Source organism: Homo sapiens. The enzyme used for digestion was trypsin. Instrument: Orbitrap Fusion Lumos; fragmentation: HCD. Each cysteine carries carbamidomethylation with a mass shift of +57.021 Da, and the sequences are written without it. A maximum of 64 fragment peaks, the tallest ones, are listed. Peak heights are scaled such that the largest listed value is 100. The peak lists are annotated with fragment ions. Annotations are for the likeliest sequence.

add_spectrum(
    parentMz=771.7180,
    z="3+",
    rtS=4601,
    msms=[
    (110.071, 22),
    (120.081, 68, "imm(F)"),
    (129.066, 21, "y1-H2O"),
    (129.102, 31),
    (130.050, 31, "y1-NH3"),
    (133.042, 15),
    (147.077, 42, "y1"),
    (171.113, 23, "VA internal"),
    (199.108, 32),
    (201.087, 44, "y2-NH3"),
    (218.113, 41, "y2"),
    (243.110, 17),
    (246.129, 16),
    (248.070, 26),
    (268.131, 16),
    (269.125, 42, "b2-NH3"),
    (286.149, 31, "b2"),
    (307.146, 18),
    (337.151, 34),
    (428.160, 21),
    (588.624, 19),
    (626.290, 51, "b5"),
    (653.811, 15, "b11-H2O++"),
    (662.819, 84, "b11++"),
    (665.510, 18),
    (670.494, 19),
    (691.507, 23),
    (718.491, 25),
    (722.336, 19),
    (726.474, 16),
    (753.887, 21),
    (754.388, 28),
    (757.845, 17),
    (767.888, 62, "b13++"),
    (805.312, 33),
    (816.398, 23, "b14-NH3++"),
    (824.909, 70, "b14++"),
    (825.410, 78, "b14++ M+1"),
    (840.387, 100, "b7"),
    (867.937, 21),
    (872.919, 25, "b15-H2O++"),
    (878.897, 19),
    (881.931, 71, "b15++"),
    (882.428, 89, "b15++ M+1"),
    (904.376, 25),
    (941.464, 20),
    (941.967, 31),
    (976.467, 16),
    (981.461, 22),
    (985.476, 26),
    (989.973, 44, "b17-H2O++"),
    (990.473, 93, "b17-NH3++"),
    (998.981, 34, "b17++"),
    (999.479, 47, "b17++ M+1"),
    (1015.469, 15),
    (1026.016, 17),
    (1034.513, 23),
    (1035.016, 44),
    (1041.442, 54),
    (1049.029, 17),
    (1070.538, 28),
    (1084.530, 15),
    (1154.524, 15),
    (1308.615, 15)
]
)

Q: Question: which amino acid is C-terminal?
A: Glutamine (Q)

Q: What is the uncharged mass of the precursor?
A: Result 2312.132 Da; calc: (m/z − 1.00728) × 3.

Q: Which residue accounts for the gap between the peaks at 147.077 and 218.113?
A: The residue mass of alanine (A) is 71.037, which matches the gap of 71.036.

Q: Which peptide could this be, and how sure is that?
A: ERPQDVDQREAPLNNFSVAQ [very strong]

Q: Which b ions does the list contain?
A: b2, b5, b7, b11, b13, b14, b15 and b17.

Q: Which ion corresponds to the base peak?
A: The ion b7 gives the peak at m/z 840.387; it corresponds to the first 7 residues (ERPQDVD), charge 1+.

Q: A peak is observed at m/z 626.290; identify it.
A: The ion b5 gives the peak at m/z 626.290; it corresponds to the first 5 residues (ERPQD), charge 1+.

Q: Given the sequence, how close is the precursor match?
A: The deviation from the calculated m/z of 771.7121 is +7.6 ppm.